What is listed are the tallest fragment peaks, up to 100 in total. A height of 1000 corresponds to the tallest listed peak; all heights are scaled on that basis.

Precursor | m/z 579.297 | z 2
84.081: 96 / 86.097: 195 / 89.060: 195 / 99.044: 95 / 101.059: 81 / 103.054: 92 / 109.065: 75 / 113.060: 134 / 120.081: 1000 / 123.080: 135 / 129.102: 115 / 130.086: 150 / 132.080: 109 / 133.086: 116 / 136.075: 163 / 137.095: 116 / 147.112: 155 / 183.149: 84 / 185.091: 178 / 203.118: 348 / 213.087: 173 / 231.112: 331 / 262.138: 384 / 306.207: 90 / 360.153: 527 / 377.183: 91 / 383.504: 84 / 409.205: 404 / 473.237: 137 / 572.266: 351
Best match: (+26.02)-FGELLYFDK
Match probability: 90%
Modifications: an acetaldehyde adduct on the N-terminus
Calculated monoisotopic mass: 1156.5805 Da
Share of listed intensity explained: 70%
Backbone bonds with an ion: 7 of 8
From protein: Cell division control protein 24 (CDC24, P11433)
Taxon: Saccharomyces cerevisiae
Neutral mass: 1156.579 Da
Ion assignments: 84.081 is imm K-17 | 86.097 is imm L/I | 120.081 is imm F | 129.102 is y1-18 | 130.086 is y1-17 | 136.075 is imm Y | 147.112 is y1 | 203.118 is a2 | 231.112 is b2 | 262.138 is y2 | 360.153 is b3 | 409.205 is y3 | 473.237 is b4 | 572.266 is y4

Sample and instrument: The specimen is from Saccharomyces cerevisiae. Recorded for this sample: material: purified Dot1p protein (gel band). Digestion protease: trypsin. The spectra were recorded on Q Exactive HF.